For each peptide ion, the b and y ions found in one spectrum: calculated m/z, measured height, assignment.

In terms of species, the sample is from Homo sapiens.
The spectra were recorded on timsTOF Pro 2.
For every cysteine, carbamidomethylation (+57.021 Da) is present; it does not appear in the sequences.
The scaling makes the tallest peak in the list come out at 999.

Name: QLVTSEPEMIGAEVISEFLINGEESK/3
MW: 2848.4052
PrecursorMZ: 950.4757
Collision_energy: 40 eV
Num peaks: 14
242.15 999 b2
341.22 628 b3
549.25 370 y5
583.29 540 y10++
658.34 153 b6
663.29 693 y6
732.88 532 y13++
776.38 564 y7
889.46 508 y8
1165.57 234 y10
1252.61 177 y11
1256.62 451 b12
1365.69 435 y12
1385.66 89 b13

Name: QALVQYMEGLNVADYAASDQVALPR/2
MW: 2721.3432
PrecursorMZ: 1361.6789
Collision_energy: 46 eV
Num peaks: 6
385.26 740 y3
683.42 155 y6
798.45 896 y7
956.52 999 y9
1027.55 396 y10
1305.64 723 y12

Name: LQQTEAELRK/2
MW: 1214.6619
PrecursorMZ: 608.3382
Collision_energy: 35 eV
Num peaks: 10
242.15 427 b2
416.30 657 y3
545.34 381 y4
600.30 644 b5
616.38 999 y5
745.42 769 y6
846.47 440 y7
974.53 467 y8
1069.56 151 b9
1102.59 59 y9

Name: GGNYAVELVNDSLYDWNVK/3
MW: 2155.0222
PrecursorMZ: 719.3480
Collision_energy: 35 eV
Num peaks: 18
360.22 527 y3
392.16 593 b4
412.70 988 y6++
463.19 428 b5
546.30 933 y4
562.26 867 b6
570.27 461 y9++
661.33 472 y5
691.30 560 b7
804.39 263 b8
824.39 999 y6
903.46 384 b9
937.48 637 y7
1017.50 472 b10
1024.51 252 y8
1139.54 724 y9
1253.58 505 y10
1352.65 461 y11

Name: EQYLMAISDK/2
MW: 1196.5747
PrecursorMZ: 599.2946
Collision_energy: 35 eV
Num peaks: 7
349.17 134 y3
462.26 216 y4
533.29 463 y5
534.26 999 b4
664.33 494 y6
777.42 947 y7
940.48 979 y8

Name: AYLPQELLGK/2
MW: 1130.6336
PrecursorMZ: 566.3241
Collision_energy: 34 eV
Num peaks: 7
235.11 420 b2
430.30 949 y4
445.24 589 b4
559.34 110 y5
687.40 519 y6
784.46 999 y7
897.54 579 y8

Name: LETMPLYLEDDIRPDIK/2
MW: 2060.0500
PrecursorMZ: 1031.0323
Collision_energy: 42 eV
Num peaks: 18
243.13 999 b2
260.20 523 y2
344.18 571 b3
472.28 476 y4
475.22 444 b4
628.38 246 y5
685.36 373 b6
741.46 317 y6
848.42 309 b7
856.49 365 y7
961.51 182 b8
971.52 491 y8
1090.55 412 b9
1100.56 309 y9
1213.64 951 y10
1376.71 428 y11
1586.84 182 y13
1589.79 484 b13

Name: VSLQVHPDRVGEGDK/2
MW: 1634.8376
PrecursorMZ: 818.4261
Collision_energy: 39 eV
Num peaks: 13
262.14 187 y2
428.25 663 b4
505.23 679 y5
527.32 960 b5
604.29 203 y6
664.38 999 b6
760.39 570 y7
876.46 351 b8
972.47 187 y9
1032.56 351 b9
1109.53 312 y10
1131.63 289 b10
1208.60 460 y11

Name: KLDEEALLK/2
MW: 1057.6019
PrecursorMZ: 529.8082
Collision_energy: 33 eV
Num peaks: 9
242.19 999 b2
444.32 823 y4
486.26 540 b4
615.30 317 b5
686.34 646 b6
702.40 905 y6
799.42 247 b7
817.43 976 y7
930.51 411 y8

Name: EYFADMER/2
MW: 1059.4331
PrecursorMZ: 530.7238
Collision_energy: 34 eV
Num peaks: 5
435.20 621 y3
550.23 892 y4
621.27 999 y5
626.25 485 b5
768.33 854 y6